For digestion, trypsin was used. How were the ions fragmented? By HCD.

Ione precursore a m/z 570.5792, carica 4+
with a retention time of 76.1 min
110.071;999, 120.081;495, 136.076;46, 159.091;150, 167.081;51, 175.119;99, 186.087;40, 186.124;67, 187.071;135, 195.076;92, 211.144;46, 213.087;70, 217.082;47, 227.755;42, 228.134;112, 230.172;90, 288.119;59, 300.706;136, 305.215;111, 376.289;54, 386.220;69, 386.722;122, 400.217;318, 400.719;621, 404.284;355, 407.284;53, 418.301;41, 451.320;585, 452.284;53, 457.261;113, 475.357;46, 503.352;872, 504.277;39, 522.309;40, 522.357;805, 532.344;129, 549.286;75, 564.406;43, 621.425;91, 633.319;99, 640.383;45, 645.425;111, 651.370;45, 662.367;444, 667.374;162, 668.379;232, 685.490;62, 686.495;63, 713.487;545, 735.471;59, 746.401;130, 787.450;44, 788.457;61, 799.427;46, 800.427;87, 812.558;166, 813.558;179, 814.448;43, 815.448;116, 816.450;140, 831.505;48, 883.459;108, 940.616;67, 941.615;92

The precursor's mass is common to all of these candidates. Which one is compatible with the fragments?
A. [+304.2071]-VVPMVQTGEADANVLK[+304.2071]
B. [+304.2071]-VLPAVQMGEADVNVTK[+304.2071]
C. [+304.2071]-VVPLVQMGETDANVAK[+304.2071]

The answer is [+304.2071]-VVPLVQMGETDANVAK[+304.2071], option C. Matched fragment ions of the b and y series: 4 for A, 2 for B and 9 for C.

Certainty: confident, 99%
Peak labels:
  288.12 int(GET)
  305.22 intact tag
  376.29 a1
  404.28 b1
  451.32 y1
  475.36 a2
  503.35 b2
  522.36 y2
  621.43 y3
  685.49 a4
  713.49 b4
  735.47 y4
  812.56 b5
  940.62 b6